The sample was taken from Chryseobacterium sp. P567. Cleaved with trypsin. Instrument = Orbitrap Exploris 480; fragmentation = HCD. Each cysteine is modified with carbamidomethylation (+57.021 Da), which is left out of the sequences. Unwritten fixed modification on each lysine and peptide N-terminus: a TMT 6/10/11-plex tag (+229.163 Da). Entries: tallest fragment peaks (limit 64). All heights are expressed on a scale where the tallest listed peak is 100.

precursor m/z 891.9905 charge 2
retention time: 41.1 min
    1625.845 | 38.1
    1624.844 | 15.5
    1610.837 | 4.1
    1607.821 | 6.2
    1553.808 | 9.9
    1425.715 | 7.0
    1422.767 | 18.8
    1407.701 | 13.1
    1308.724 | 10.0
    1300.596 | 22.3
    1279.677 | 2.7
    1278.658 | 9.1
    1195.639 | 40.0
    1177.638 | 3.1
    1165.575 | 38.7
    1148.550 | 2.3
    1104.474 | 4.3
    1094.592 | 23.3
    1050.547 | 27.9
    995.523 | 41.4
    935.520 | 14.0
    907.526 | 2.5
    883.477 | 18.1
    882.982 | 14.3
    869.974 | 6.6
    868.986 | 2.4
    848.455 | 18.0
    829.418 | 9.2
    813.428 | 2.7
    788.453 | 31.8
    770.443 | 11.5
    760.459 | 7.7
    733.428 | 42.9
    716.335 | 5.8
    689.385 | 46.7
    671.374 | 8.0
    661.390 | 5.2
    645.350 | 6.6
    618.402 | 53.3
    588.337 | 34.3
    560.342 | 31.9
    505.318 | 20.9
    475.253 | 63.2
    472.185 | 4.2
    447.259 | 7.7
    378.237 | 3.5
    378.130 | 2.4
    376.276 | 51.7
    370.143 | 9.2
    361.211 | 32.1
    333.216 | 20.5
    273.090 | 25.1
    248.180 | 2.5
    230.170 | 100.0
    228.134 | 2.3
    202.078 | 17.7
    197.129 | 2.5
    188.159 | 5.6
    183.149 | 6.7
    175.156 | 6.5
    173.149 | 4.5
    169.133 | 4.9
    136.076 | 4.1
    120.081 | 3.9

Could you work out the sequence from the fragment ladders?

The precursor m/z of 891.9905 at charge 2+ translates to a neutral mass of 1781.966 Da.

y ions in order from the C-terminus, measured from water plus a proton (19.018):
y1 376.276: +357.258 = K(+229.16)
y2 505.318: +129.042 = E
y3 618.402: +113.084 = L/I
y4 733.428: +115.026 = D
y5 848.455: +115.027 = D
y6 995.523: +147.068 = F
y7 1094.592: +99.069 = V
y8 1195.639: +101.047 = T
y9 1308.724: +113.085 = L/I
y10 1422.767: +114.043 = N
How far from the last y ion to MH+? 360.21 = M with the terminal +229.16

Starting from a proton (1.007), the b series reads from the N-terminus:
b1 361.211: +360.204 = M with the terminal +229.16
b2 475.253: +114.042 = N
b3 588.337: +113.084 = L/I
b4 689.385: +101.048 = T
b5 788.453: +99.068 = V
b6 935.520: +147.067 = F
b7 1050.547: +115.027 = D
b8 1165.575: +115.028 = D
b9 1278.658: +113.083 = L/I
b10 1407.701: +129.043 = E
Gap from the last b ion to MH+ - H2O: 357.26 = K(+229.16)

MNITVFDDLEK matches; calculated mass 1781.964 Da. These steps cannot tell L from I.

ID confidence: 0.99
Fragment assignments:
| m/z | ion |
|---|---|
| 230.170 | tag ion |
| 475.253 | b2 |
| 618.402 | y3 |
| 376.276 | y1 |
| 689.385 | b4 |
| 733.428 | y4 |
| 995.523 | y6 |
| 1195.639 | y8 |
| 1165.575 | b8 |
| 588.337 | b3 |
| 361.211 | b1 |
| 560.342 | a3 |
| 788.453 | b5 |
| 1050.547 | b7 |
| 1094.592 | y7 |
| 505.318 | y2 |
| 333.216 | a1 |
| 1422.767 | y10 |
| 883.477 | precursor-NH3++ |
| 848.455 | y5 |
| 882.982 | precursor-H2O++ |
| 935.520 | b6 |
| 1407.701 | b10 |
| 770.443 | b5-H2O |
| 1308.724 | y9 |
| 1278.658 | b9 |
| 671.374 | b4-H2O |
| 760.459 | a5 |
| 447.259 | a2 |
| 661.390 | a4 |
| 120.081 | F immonium |
| 1177.638 | y8-H2O |
| 907.526 | a6 |
| 378.130 | int. FDD |
| 1148.550 | b8-NH3 |
| 228.134 | int. NI |